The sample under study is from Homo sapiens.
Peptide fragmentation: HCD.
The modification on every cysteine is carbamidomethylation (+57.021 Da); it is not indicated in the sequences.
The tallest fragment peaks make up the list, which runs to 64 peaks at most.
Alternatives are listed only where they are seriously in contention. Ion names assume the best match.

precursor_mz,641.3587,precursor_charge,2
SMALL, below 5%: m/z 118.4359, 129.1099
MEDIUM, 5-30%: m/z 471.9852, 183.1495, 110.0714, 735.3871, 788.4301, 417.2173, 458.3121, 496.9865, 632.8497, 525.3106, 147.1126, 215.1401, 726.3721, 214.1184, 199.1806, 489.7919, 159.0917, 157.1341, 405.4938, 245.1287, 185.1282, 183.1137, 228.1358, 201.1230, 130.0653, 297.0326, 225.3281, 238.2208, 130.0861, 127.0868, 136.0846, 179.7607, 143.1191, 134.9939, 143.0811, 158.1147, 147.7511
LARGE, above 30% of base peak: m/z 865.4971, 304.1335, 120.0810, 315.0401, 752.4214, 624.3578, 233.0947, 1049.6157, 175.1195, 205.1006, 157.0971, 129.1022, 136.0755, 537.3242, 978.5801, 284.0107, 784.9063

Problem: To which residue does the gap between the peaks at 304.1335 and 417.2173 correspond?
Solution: The gap is 113.0838, which matches leucine or isoleucine (L/I), residue mass 113.0841.

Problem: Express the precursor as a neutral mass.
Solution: Mass (neutral) 1280.703 Da, computed as (m/z − 1.00728) × 2.

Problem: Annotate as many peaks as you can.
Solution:
  175.1195 y1 +R
  537.3242 y4 +PHK
  624.3578 y5 +S
  752.4214 y6 +Q
  865.4971 y7 +L
  978.5801 y8 +I
  489.7919 y8 2+
  1049.6157 y9 +A
  525.3106 y9 2+
  233.0947 b2 +TM
  304.1335 b3 +A
  417.2173 b4 +I
  735.3871 y6-NH3
  205.1006 a2
  632.8497 p-NH3 2+
  157.1341 AI-CO internal
  185.1282 AI internal
  110.0714 immonium H

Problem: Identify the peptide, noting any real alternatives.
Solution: TMAILQSPHKR [0.99]

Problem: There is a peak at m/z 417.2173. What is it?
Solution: The peak at m/z 417.2173 belongs to b4, i.e. the first 4 residues (TMAI), charge 1+.

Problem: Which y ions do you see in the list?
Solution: y1, y4, y5, y6, y7, y8 and y9.

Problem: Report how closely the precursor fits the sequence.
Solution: The calculated m/z comes out at 641.3584, for an error of +0.4 ppm.